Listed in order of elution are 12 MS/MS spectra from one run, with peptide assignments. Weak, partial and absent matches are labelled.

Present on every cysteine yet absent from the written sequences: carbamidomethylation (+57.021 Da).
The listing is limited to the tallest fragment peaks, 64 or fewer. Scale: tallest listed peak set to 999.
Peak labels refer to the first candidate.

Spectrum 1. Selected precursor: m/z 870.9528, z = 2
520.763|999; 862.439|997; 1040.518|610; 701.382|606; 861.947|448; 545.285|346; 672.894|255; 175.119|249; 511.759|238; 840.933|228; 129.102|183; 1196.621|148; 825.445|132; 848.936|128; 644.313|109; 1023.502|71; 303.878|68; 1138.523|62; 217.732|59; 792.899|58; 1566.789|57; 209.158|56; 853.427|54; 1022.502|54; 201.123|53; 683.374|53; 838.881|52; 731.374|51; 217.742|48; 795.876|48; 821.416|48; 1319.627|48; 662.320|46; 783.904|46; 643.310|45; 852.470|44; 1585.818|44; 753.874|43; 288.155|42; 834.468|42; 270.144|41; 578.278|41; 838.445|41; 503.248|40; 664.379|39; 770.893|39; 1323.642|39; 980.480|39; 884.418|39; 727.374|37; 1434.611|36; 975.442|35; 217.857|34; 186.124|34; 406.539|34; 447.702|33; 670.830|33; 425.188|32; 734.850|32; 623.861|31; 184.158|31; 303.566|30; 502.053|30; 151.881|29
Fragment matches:
175.119 → y1
545.285 → y4
838.445 → y6
578.278 → y8²⁺
670.830 → y10²⁺
727.374 → y11²⁺
770.893 → y12²⁺
821.416 → y13²⁺
201.123 → b2
288.155 → b3
701.382 → b7
1040.518 → b9
520.763 → b9²⁺
1196.621 → b10
1566.789 → b13
783.904 → b13²⁺
1138.523 → y8-NH3
1323.642 → y10-NH3
662.320 → y10-NH3²⁺
270.144 → b3-H2O
683.374 → b7-H2O
1022.502 → b9-H2O
1023.502 → b9-NH3
511.759 → b9-H2O²⁺
861.947 → prec-H2O²⁺
862.439 → prec-NH3²⁺
186.124 → internal GK
Best match: VTSLGKDW[Oxidation]HRPCLR (70%)
Precursor neutral mass: 1739.891 Da

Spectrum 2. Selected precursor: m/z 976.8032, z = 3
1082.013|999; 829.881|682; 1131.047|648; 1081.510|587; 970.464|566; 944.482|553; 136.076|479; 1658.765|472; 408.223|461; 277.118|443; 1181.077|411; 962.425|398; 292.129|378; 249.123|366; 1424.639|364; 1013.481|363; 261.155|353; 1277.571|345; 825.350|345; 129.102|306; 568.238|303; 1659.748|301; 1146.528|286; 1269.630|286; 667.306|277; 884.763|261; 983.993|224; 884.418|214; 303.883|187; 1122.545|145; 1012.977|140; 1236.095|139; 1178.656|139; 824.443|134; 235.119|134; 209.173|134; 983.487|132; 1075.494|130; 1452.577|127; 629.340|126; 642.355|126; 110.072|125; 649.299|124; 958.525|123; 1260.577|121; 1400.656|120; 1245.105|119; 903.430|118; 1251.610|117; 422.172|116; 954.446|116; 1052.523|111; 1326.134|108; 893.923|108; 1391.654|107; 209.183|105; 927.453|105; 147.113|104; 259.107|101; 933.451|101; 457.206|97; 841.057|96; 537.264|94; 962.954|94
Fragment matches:
147.113 → y1
261.155 → y3
408.223 → y4
537.264 → y5
825.350 → y7
962.425 → y8
1075.494 → y9
1146.528 → y10
1277.571 → y11
1424.639 → y12
1658.765 → y14
829.881 → y14²⁺
893.923 → y15²⁺
1012.977 → y17²⁺
1081.510 → y18²⁺
1131.047 → y19²⁺
1326.134 → y22²⁺
933.451 → y23³⁺
277.118 → b2
568.238 → b4
667.306 → b5
903.430 → b7
1269.630 → b10
983.487 → b16²⁺
1260.577 → b20²⁺
129.102 → y1-H2O
1236.095 → y21-NH3²⁺
259.107 → b2-H2O
422.172 → b3-H2O
649.299 → b5-H2O
1251.610 → b10-H2O
249.123 → a2
970.464 → prec-H2O³⁺
235.119 → internal PH
292.129 → internal YQ
110.072 → immonium H
136.076 → immonium Y
983.993 → b16²⁺ 13C
1013.481 → y17²⁺ 13C
1082.013 → y18²⁺ 13C
Best match: EFYQVVHTHKPHFMALHCQEFGGK picked at isotope +1 (99%)
Precursor neutral mass: 2927.388 Da (M+1 peak)

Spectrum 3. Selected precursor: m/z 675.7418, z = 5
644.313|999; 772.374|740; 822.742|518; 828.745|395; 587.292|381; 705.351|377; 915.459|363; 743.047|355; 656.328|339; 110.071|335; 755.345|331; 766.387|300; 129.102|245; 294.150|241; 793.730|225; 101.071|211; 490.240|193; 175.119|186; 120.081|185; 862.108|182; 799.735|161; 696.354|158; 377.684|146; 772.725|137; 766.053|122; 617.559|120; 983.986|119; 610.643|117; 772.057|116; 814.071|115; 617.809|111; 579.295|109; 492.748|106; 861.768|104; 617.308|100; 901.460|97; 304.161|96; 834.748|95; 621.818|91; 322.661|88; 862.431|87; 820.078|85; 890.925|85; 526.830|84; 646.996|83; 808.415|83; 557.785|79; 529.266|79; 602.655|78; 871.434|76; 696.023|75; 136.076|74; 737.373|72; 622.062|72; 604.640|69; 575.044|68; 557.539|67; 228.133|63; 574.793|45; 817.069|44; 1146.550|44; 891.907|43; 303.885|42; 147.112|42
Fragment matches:
175.119 → y1
304.161 → y2
490.240 → y3
587.292 → y4
294.150 → y4²⁺
644.313 → y5
322.661 → y5²⁺
772.374 → y6
871.434 → y7
1146.550 → y10
621.818 → b10²⁺
915.459 → b16²⁺
610.643 → b16³⁺
983.986 → b17²⁺
656.328 → b17³⁺
705.351 → b18³⁺
743.047 → b19³⁺
772.057 → b20³⁺
834.748 → b22³⁺
755.345 → y6-NH3
377.684 → y6-H2O²⁺
120.081 → b2-NH3²⁺
228.133 → internal VQ
101.071 → immonium Q
110.071 → immonium H
Best match: VRQLHEAHRDFGPASQHFLSTSVQGPWER picked at isotope +2 (90%)
Precursor neutral mass: 3373.673 Da (M+2 peak)

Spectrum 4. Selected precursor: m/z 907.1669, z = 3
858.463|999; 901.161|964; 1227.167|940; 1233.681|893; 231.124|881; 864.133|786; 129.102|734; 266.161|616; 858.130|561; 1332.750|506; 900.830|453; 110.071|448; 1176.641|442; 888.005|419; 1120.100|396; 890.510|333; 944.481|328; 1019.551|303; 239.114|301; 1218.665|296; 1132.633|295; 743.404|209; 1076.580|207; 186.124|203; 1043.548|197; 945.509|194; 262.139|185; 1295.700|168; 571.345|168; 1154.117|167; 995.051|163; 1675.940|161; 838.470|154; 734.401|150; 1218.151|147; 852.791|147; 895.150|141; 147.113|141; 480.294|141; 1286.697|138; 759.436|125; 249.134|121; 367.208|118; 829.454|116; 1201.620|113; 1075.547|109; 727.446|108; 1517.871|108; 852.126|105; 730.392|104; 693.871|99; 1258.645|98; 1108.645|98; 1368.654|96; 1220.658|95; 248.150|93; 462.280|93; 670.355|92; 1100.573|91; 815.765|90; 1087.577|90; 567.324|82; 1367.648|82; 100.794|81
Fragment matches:
147.113 → y1
262.139 → y2
571.345 → y5
727.446 → y6
890.510 → y7
1019.551 → y8
1132.633 → y9
1233.681 → y10
1332.750 → y11
1517.871 → y13
759.436 → y13²⁺
1675.940 → y15
838.470 → y15²⁺
888.005 → y16²⁺
995.051 → y18²⁺
1076.580 → y19²⁺
1120.100 → y20²⁺
1176.641 → y21²⁺
1227.167 → y22²⁺
1295.700 → y23²⁺
864.133 → y23³⁺
266.161 → b2
367.208 → b3
480.294 → b4
567.324 → b5
730.392 → b6
829.454 → b7
944.481 → b8
1043.548 → b9
1100.573 → b10
1201.620 → b11
1258.645 → b12
693.871 → b13²⁺
743.404 → b14²⁺
1286.697 → b23²⁺
129.102 → y1-H2O
1218.151 → y22-H2O²⁺
248.150 → b2-H2O
249.134 → b2-NH3
462.280 → b4-H2O
734.401 → b14-H2O²⁺
1220.658 → b22-NH3²⁺
900.830 → prec-H2O³⁺
901.161 → prec-NH3³⁺
186.124 → internal GK
239.114 → internal HT
110.071 → immonium H
Best match: KHTLSYVDVGTGKVTLEYRPVIDK picked at isotope +1 (99%)
Precursor neutral mass: 2718.479 Da (M+1 peak)

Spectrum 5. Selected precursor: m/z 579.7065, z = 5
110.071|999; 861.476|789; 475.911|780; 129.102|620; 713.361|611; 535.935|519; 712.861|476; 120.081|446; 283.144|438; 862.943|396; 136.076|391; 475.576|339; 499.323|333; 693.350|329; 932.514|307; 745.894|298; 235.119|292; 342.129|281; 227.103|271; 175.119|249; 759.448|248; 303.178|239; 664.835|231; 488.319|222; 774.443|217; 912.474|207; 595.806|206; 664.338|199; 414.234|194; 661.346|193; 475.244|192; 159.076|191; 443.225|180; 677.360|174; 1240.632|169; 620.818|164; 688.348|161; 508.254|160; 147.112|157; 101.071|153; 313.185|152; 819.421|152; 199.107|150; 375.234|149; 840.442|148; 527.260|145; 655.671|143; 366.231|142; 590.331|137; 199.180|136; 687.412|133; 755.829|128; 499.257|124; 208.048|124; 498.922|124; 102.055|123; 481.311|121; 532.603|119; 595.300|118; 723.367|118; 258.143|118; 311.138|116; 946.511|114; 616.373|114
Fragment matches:
175.119 → y1
375.234 → y3
488.319 → y4
616.373 → y5
687.412 → y6
774.443 → y7
861.476 → y8
932.514 → y9
1240.632 → y12
620.818 → y12²⁺
677.360 → y13²⁺
745.894 → y14²⁺
819.421 → y15²⁺
862.943 → y16²⁺
661.346 → y19³⁺
723.367 → y21³⁺
499.323 → b5
840.442 → b8
912.474 → b18²⁺
481.311 → b5-H2O
693.350 → b14-NH3²⁺
258.143 → internal GVT
313.185 → internal AQL
342.129 → internal PED
414.234 → internal AQLT
101.071 → immonium Q
102.055 → immonium E
110.071 → immonium H
120.081 → immonium F
Best match: LKGVTPEDAGTVSFHLGNHASSAQLTVR picked at isotope +2 (99%)
Precursor neutral mass: 2893.496 Da (M+2 peak)

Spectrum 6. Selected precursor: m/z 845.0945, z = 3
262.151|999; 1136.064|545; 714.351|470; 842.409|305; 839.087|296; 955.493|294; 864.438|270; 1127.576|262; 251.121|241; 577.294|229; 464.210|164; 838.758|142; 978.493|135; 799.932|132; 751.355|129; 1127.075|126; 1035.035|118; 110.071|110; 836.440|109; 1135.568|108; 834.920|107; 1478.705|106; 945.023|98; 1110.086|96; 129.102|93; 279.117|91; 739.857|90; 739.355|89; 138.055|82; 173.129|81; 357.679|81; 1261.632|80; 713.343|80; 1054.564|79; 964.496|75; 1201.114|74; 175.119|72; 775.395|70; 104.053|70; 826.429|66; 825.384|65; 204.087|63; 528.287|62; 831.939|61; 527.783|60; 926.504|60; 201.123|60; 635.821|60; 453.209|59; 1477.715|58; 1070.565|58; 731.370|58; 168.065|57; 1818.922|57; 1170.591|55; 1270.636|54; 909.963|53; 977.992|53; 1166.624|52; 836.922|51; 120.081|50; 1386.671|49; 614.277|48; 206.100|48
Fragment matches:
175.119 → y1
262.151 → y2
464.210 → y4
577.294 → y5
714.351 → y6
357.679 → y6²⁺
842.409 → y7
955.493 → y8
1054.564 → y9
527.783 → y9²⁺
1270.636 → y11
635.821 → y11²⁺
1127.075 → y20²⁺
279.117 → b2
751.355 → b6
864.438 → b7
1261.632 → b11
1477.715 → b13
739.355 → b13²⁺
977.992 → b17²⁺
1135.568 → b20²⁺
825.384 → y7-NH3
836.922 → b15-NH3²⁺
251.121 → a2
836.440 → a7
838.758 → prec-NH3³⁺
173.129 → internal LS-CO
201.123 → internal LS
453.209 → internal HLSD
614.277 → internal PGKDTD
104.053 → immonium M
110.071 → immonium H
120.081 → immonium F
528.287 → y9²⁺ 13C
739.857 → b13²⁺ 13C
839.087 → prec-NH3³⁺ 13C
978.493 → b17²⁺ 13C
1127.576 → y20²⁺ 13C
1136.064 → b20²⁺ 13C
Best match: MFNTTRIPGKDTDVLQHLSDSR picked at isotope +2 (99%)
Precursor neutral mass: 2532.262 Da (M+2 peak)

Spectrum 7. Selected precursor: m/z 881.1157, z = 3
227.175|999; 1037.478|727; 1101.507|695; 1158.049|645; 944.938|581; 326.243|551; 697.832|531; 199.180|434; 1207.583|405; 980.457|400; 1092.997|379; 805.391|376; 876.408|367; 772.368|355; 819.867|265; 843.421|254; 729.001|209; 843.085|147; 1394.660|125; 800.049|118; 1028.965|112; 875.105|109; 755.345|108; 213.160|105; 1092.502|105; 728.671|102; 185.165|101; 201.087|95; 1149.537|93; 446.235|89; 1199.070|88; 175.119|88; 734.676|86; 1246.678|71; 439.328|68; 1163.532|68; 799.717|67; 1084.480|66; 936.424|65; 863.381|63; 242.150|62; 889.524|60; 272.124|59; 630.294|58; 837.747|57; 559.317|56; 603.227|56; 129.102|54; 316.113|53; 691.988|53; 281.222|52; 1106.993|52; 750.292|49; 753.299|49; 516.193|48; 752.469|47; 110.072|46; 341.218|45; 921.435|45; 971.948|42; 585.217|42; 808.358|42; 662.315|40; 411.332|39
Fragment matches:
175.119 → y1
446.235 → y4
559.317 → y5
662.315 → y11²⁺
1394.660 → y12
697.832 → y12²⁺
755.345 → y13²⁺
819.867 → y14²⁺
876.408 → y15²⁺
944.938 → y16²⁺
980.457 → y17²⁺
1037.478 → y18²⁺
1101.507 → y19²⁺
1158.049 → y20²⁺
772.368 → y20³⁺
1207.583 → y21²⁺
805.391 → y21³⁺
843.085 → y22³⁺
227.175 → b2
326.243 → b3
439.328 → b4
752.469 → b7
889.524 → b8
1246.678 → b11
936.424 → y16-NH3²⁺
971.948 → y17-NH3²⁺
1028.965 → y18-NH3²⁺
1092.502 → y19-H2O²⁺
1092.997 → y19-NH3²⁺
1149.537 → y20-NH3²⁺
1199.070 → y21-NH3²⁺
199.180 → a2
411.332 → a4
875.105 → prec-NH3³⁺
185.165 → internal LV-CO
213.160 → internal LV
242.150 → internal IQ
272.124 → internal PSS
316.113 → internal EDA
341.218 → internal VIQ
110.072 → immonium H
843.421 → y22³⁺ 13C
Best match: ILVIQNAHLEDAGNYNCRLPSSR picked at isotope +1 (99%)
Precursor neutral mass: 2640.325 Da (M+1 peak)

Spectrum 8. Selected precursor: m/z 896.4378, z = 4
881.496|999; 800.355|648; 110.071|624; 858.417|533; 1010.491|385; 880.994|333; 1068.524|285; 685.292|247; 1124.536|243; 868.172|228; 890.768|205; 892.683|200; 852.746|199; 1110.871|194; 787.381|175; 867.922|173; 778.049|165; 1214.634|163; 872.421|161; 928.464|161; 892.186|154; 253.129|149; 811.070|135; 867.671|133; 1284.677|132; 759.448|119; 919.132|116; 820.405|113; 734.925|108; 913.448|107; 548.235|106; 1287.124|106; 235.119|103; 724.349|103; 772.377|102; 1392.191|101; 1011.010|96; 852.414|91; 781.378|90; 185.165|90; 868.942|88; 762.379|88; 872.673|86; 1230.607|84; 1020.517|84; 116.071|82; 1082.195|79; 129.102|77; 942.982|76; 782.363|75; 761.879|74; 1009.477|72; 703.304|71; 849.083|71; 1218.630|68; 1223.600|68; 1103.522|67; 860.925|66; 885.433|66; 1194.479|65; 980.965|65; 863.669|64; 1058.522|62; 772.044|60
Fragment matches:
116.071 → y1
253.129 → y2
703.304 → y6
800.355 → y7
913.448 → y8
1010.491 → y9
1124.536 → y10
1223.600 → y11
724.349 → y13²⁺
759.448 → b6
1214.634 → b10
761.879 → b13²⁺
868.942 → b15²⁺
1011.010 → b17²⁺
1068.524 → b18²⁺
787.381 → b20³⁺
820.405 → b21³⁺
1287.124 → b22²⁺
858.417 → b22³⁺
890.768 → b23³⁺
1392.191 → b24²⁺
928.464 → b24³⁺
1110.871 → b29³⁺
235.119 → y2-H2O
685.292 → y6-H2O
1103.522 → b19-NH3²⁺
892.186 → prec-NH3⁴⁺
548.235 → internal PTGYE
110.071 → immonium H
762.379 → b13²⁺ 13C
Best match: IRTKPYPWGDGNHTLFHN[Deamidated]SHVNPLPTGYEHP (80%) or IRTKPYPWGDGN[Deamidated]HTLFHNSHVNPLPTGYEHP (5%)
The site of the modification is ambiguous.
Precursor neutral mass: 3581.722 Da

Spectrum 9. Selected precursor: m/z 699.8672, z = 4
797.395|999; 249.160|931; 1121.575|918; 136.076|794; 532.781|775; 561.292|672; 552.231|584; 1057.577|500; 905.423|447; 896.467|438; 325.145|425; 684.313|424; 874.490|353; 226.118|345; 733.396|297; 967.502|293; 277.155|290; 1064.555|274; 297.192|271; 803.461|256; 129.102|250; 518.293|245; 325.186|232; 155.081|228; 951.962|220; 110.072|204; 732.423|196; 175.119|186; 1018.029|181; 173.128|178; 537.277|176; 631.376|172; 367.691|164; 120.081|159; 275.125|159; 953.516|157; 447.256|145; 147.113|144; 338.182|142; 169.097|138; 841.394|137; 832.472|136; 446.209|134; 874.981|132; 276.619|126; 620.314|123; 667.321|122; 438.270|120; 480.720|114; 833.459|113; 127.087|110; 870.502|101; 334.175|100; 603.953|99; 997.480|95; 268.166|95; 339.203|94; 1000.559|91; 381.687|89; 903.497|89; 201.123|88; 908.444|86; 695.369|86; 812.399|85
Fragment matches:
147.113 → y1
447.256 → y4
518.293 → y5
631.376 → y6
732.423 → y7
803.461 → y8
874.490 → y9
953.516 → y18²⁺
1018.029 → y19²⁺
275.125 → b2
552.231 → b4
276.619 → b4²⁺
325.145 → b5²⁺
381.687 → b6²⁺
446.209 → b7²⁺
841.394 → b14²⁺
905.423 → b15²⁺
603.953 → b15³⁺
997.480 → b17²⁺
129.102 → y1-H2O
480.720 → b8-H2O²⁺
325.186 → internal NPL
110.072 → immonium H
120.081 → immonium F
136.076 → immonium Y
Best match: HHYNPLESASFRQNQLAATLASNVK (90%)
Precursor neutral mass: 2795.440 Da

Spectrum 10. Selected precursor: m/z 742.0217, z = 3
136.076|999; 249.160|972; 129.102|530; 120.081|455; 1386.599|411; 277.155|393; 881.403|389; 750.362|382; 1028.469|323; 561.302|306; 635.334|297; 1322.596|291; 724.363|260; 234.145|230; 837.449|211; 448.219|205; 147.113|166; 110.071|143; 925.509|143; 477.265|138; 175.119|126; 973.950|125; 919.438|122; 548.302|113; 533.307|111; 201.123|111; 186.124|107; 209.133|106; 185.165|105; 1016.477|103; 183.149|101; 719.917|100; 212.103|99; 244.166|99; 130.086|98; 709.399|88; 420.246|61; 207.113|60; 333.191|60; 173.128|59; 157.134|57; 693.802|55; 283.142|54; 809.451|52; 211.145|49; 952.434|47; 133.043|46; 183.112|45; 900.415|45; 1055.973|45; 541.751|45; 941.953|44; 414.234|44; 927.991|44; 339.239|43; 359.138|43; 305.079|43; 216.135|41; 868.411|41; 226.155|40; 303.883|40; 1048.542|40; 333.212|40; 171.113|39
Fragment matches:
147.113 → y1
234.145 → y2
333.212 → y3
420.246 → y4
477.265 → y5
548.302 → y6
635.334 → y7
750.362 → y8
881.403 → y9
1028.469 → y10
1386.599 → y13
693.802 → y13²⁺
900.415 → y17²⁺
973.950 → y18²⁺
277.155 → b2
724.363 → b6
837.449 → b7
1048.542 → b9
129.102 → y1-H2O
130.086 → y1-NH3
216.135 → y2-H2O
1322.596 → y13-CH4SO
868.411 → y17-CH4SO²⁺
941.953 → y18-CH4SO²⁺
249.160 → a2
809.451 → a7
183.149 → internal IP-CO
186.124 → internal GK
211.145 → internal IP
212.103 → internal PN
333.191 → internal FGK
359.138 → internal PNM[Oxidation]
414.234 → internal GKDI
448.219 → internal FGKD
120.081 → immonium F
136.076 → immonium Y
Best match: IYFGKDIPNM[Oxidation]FMDSAGSVSK picked at isotope +1 (98%)
Precursor neutral mass: 2223.043 Da (M+1 peak)

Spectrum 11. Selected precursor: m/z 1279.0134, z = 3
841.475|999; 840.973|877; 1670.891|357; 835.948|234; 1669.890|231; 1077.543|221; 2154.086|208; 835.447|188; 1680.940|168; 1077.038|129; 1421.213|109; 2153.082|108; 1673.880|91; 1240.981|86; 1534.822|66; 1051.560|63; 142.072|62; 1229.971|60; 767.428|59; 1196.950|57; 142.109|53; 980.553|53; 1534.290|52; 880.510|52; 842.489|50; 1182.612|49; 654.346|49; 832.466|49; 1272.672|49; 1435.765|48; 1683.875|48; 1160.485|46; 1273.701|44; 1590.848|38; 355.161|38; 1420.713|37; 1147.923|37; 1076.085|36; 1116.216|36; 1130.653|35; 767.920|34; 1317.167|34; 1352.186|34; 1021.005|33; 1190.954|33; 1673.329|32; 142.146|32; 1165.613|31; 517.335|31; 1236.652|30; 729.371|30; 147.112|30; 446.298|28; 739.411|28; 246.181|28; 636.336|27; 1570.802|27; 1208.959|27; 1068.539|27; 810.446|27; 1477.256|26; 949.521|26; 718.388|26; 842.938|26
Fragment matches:
147.112 → y1
246.181 → y2
446.298 → y4
517.335 → y5
1680.940 → y14
840.973 → y14²⁺
1236.652 → y22²⁺
1352.186 → y24²⁺
1420.713 → y25²⁺
1477.256 → y26²⁺
654.346 → b6
767.428 → b7
880.510 → b8
1130.653 → b10
1683.875 → b15
2153.082 → b20
1077.038 → b20²⁺
832.466 → y14-NH3²⁺
636.336 → b6-H2O
1272.672 → prec-NH3³⁺
355.161 → internal PEQ
841.475 → y14²⁺ 13C
1077.543 → b20²⁺ 13C
1421.213 → y25²⁺ 13C
2154.086 → b20 13C
Best match: IPEQSVLLLHACAHNPTGVDPRPEQWKEIATVVK picked at isotope +2 (90%)
Precursor neutral mass: 3834.018 Da (M+2 peak)

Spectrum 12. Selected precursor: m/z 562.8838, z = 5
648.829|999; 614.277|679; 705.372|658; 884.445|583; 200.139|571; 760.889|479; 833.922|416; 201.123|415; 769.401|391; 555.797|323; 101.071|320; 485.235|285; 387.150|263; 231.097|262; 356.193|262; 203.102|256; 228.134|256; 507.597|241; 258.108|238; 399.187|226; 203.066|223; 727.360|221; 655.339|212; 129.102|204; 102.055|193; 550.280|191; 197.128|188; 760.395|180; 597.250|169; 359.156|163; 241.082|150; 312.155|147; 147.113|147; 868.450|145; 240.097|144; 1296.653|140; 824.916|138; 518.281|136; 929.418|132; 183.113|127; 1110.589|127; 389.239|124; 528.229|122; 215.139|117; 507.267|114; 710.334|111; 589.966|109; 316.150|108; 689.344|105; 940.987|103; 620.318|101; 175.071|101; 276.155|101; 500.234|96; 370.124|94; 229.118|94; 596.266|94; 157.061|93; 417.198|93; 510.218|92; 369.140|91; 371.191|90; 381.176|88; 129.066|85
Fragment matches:
147.113 → y1
276.155 → y2
389.239 → y3
518.281 → y4
655.339 → y5
868.450 → y7
1110.589 → y10
555.797 → y10²⁺
620.318 → y11²⁺
1296.653 → y12
648.829 → y12²⁺
705.372 → y13²⁺
769.401 → y14²⁺
833.922 → y15²⁺
884.445 → y16²⁺
589.966 → y16³⁺
940.987 → y17²⁺
228.134 → b2
356.193 → b3
485.235 → b4
614.277 → b5
727.360 → b6
929.418 → b8
129.102 → y1-H2O
760.395 → y14-H2O²⁺
760.889 → y14-NH3²⁺
824.916 → y15-H2O²⁺
596.266 → b5-H2O
597.250 → b5-NH3
710.334 → b6-NH3
200.139 → a2
175.071 → internal SD-CO
183.113 → internal IS-H2O
197.128 → internal LT-H2O
201.123 → internal IS
203.066 → internal SD
203.102 → internal TE-CO
215.139 → internal LT
229.118 → internal DL
231.097 → internal TE
240.097 → internal QE-H2O
258.108 → internal QE
316.150 → internal ISD
359.156 → internal TEQ
369.140 → internal QEE-H2O
371.191 → internal LQE
387.150 → internal QEE
417.198 → internal SDLT
500.234 → internal LQEE
101.071 → immonium Q
102.055 → immonium E
Best match: NLQEEISDLTEQLGEGGKNVHELEK picked at isotope +1 (99%)
Precursor neutral mass: 2809.383 Da (M+1 peak)

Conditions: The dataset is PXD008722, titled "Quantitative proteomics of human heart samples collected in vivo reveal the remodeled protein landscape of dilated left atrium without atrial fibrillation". Sample species: Homo sapiens. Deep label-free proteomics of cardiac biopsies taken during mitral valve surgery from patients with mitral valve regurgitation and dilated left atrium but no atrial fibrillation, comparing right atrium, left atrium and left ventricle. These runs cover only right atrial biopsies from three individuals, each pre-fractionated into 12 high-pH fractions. Experimental condition: material: right atrium biopsy; clinical group: mitral valve regurgitation; fraction: 5. Proteolysis was carried out with trypsin. The peptide ions were fragmented by HCD; the mass spectrometer was Q Exactive.